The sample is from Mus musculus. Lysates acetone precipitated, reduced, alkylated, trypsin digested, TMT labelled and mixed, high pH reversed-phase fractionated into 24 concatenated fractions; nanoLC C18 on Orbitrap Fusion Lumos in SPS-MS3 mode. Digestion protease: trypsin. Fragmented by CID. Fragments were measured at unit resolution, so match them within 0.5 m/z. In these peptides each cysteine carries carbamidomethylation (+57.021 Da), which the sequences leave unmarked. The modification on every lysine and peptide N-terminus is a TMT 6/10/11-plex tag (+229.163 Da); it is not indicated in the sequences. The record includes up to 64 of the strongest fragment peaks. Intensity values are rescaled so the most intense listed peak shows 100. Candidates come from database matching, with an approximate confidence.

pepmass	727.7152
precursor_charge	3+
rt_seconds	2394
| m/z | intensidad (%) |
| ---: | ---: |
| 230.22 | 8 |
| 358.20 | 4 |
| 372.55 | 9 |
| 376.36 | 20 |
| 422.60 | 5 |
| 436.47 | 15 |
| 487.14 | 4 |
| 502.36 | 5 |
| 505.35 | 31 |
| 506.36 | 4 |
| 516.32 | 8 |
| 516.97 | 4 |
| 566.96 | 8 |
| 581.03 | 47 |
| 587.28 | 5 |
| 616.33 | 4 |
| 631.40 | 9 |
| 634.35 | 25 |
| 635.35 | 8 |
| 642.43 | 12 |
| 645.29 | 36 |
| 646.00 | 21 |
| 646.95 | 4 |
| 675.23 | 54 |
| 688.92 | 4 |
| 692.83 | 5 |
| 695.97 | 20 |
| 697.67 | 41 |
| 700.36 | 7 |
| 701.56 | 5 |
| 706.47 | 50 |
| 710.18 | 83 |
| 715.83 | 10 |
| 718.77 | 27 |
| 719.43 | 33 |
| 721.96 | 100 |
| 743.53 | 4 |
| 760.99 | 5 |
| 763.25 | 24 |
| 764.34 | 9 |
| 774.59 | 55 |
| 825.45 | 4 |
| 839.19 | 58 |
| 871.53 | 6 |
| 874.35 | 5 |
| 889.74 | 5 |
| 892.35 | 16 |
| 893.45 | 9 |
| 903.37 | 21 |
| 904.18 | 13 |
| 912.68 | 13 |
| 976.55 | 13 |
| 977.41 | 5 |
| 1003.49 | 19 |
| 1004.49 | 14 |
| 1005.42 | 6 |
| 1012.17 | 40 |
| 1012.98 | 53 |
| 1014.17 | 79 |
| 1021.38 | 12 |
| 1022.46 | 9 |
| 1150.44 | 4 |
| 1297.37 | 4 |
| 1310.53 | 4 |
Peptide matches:
1) KGVQCEEEEEEK (99%)
Mods: only the fixed ones; Formula: C83[13C]12H156N19[15N]3O33S; Bond coverage: 10 of 11; Protein: Gephyrin (Gphn, Q8BUV3); Taxon: Mus musculus; Cleavage: one end was not made by the enzyme
Peak annotations:
- 358.20: y_1-18
- 372.55: b_3^2+
- 376.36: y_1
- 436.47: b_4^2+
- 502.36: y_6-18^2+
- 505.35: y_2
- 506.36: y_2 isotope
- 516.32: b_5^2+
- 566.96: y_7-18^2+
- 581.03: b_6^2+
- 587.28: b_1
- 634.35: y_3
- 635.35: y_3 isotope
- 645.29: b_7^2+
- 710.18: b_8^2+
- 721.96: parent-18^3+
- 743.53: b_3
- 763.25: y_4
- 764.34: y_4 isotope
- 774.59: b_9^2+
- 839.19: b_10^2+
- 871.53: b_4
- 874.35: y_5-18
- 892.35: y_5
- 893.45: y_5 isotope
- 903.37: b_11^2+
- 1003.49: y_6-18 or a_5
- 1021.38: y_6
- 1022.46: y_6 isotope
- 1150.44: y_7
- 1310.53: y_8